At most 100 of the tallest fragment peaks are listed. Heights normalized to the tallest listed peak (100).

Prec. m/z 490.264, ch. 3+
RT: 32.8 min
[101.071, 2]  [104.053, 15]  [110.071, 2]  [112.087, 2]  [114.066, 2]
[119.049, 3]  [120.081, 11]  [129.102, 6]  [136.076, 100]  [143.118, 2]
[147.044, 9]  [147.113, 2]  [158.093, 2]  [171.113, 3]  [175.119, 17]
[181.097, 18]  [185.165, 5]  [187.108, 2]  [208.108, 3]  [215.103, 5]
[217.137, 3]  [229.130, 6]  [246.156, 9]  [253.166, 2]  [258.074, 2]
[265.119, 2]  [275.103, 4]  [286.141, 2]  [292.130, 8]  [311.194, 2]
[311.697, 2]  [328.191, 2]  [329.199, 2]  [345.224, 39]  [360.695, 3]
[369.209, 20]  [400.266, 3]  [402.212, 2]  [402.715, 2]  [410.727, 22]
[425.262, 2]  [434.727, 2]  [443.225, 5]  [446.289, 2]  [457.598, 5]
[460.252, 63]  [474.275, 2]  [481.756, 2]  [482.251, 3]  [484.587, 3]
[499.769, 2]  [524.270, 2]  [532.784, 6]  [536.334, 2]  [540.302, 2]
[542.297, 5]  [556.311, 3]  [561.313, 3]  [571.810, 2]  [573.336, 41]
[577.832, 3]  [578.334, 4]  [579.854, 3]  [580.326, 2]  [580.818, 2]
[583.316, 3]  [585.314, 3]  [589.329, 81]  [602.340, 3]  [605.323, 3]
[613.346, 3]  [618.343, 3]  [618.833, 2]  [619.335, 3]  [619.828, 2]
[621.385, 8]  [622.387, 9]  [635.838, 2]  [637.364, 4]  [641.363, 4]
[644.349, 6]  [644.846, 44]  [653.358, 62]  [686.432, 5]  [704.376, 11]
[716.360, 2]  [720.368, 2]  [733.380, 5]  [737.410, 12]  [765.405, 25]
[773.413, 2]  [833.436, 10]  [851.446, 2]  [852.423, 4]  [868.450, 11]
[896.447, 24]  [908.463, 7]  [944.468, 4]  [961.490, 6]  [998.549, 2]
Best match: YQLRGFMLDVAR
ID confidence: 0.99
Also possible: none
Mods: none; Explained intensity: 73%; Bond coverage: 11 of 11; From protein: Beta-hexosaminidase Amuc_2136 (Amuc_2136, B2UPR7); Location: 232-243; Species: Akkermansia muciniphila; Residues whose order the peaks leave open: none
Assigned peaks: Q immonium 101.071; M immonium 104.053; R-17 immonium 112.087; F immonium 120.081; Y immonium 136.076; int VA-28 143.118; y(1)-17 158.093; int VA 171.113; y(1) 175.119; int DV-28 187.108; int DV 215.103; y(2)-17 229.130; y(2) 246.156; b(2)-17 275.103; int DVA 286.141; b(2) 292.130; y(3) 345.224; y(4)-17 443.225; y(4) 460.252; parent-17^3+ 484.587; y(9)-17^2+ 524.270; y(9)^2+ 532.784; y(5)-17 556.311; b(4) 561.313; y(5) 573.336; y(10)-18^2+ 580.326; y(10)-17^2+ 580.818; y(10)^2+ 589.329; y(11)-18^2+ 644.349; y(11)-17^2+ 644.846; y(11)^2+ 653.358; y(6) 704.376; a(6) 737.410; b(6) 765.405; y(7)-18 833.436; y(7) 851.446; a(7) 868.450; b(7) 896.447; y(8) 908.463

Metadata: The sample material stems from Akkermansia muciniphila ATCC BAA-835. Experimental condition: strain: MucT (ATCC BAA-835); material: cells; medium: basal medium; treatment: vehicle control; time: 12 h. The proteins had been digested by trypsin. For these measurements the instrument was Orbitrap Exploris 480 and fragmentation was done by HCD.